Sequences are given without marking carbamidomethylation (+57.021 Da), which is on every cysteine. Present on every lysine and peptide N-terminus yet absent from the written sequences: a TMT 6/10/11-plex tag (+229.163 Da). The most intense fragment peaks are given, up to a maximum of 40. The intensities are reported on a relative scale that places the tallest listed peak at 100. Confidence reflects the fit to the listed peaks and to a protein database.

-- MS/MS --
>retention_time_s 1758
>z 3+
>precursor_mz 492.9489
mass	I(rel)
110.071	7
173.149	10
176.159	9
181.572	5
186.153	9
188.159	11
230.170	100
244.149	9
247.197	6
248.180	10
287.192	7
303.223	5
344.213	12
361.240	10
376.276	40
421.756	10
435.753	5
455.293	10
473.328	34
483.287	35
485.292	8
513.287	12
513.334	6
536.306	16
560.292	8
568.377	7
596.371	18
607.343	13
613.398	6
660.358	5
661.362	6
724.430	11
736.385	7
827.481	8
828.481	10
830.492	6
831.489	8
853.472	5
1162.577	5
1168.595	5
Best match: NRLQEACK
Chance of being right: 99%
Other candidates: none
Mods: only the fixed ones
Molecular formula: C56[13C]8H111N17[15N]2O18S
Theoretical neutral mass: 1475.8284 Da
Backbone bonds with an ion: 6 of 7
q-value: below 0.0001
Organism: Mus musculus
Precursor neutral mass: 1475.825 Da
Stretches of unproven order: R2-L3
Peak labels:
- 230.170: whole tag
- 344.213: b_1
- 376.276: y_1
- 435.753: b_5++
- 483.287: b_2-NH3
- 536.306: y_2
- 596.371: b_3-NH3
- 607.343: y_3
- 613.398: b_3
- 724.430: b_4-NH3
- 736.385: y_4
- 853.472: b_5-NH3

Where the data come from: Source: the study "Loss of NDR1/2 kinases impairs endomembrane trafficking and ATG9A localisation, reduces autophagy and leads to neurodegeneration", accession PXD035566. The analysed material came from Mus musculus. For digestion, trypsin was used. Fragment spectra were generated by HCD and measured on Orbitrap Eclipse.